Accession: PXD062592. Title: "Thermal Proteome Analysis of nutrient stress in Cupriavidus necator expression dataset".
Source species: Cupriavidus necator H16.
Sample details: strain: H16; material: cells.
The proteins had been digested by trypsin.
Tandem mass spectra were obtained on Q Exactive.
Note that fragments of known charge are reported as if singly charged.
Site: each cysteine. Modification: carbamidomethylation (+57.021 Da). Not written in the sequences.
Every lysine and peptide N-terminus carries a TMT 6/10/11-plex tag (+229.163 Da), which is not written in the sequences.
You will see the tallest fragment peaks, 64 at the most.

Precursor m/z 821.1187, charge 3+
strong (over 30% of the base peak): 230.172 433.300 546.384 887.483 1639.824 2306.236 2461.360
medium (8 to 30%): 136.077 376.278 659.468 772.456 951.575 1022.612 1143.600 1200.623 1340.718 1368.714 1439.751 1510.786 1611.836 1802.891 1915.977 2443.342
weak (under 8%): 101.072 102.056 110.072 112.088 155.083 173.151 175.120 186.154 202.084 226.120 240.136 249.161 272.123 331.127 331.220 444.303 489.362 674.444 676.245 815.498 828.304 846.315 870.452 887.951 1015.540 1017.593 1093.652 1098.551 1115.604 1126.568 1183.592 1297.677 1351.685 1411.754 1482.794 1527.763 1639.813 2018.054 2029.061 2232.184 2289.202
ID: TIGRDDQQGPAAAQ[+0.9840]YIIGK
How sure: confident
Formula: C102[13C]8H179N27[15N]2O34; Theoretical neutral mass: 2460.3378 Da; Explained intensity: 82%; Protein: ABC-type transporter, periplasmic component: HAAT family (livK1, Q0K8G3); Location: 142-160; Organism: Cupriavidus necator; Observed mass: 2460.334 Da
Interpreted peaks:
101.072	immonium Q
112.088	immonium R-NH3
136.077	immonium Y
155.083	int GP
226.120	int GPA
230.172	cleaved tag
240.136	int PAA
331.220	b1
376.278	y1
433.300	y2
444.303	b2
546.384	y3
659.468	y4
772.456	b5
870.452	b6-NH3
887.483	b6
951.575	y6
1015.540	b7
1022.612	y7
1093.652	y8
1115.604	a8
1126.568	b8-NH3
1143.600	b8
1183.592	b9-NH3
1200.623	b9
1297.677	b10
1340.718	a11
1351.685	b11-NH3
1368.714	b11
1411.754	a12
1439.751	b12
1482.794	a13
1510.786	b13
1611.836	a14
1639.824	b14
1802.891	b15
1915.977	b16
2018.054	y17
2029.061	b17
2461.360	p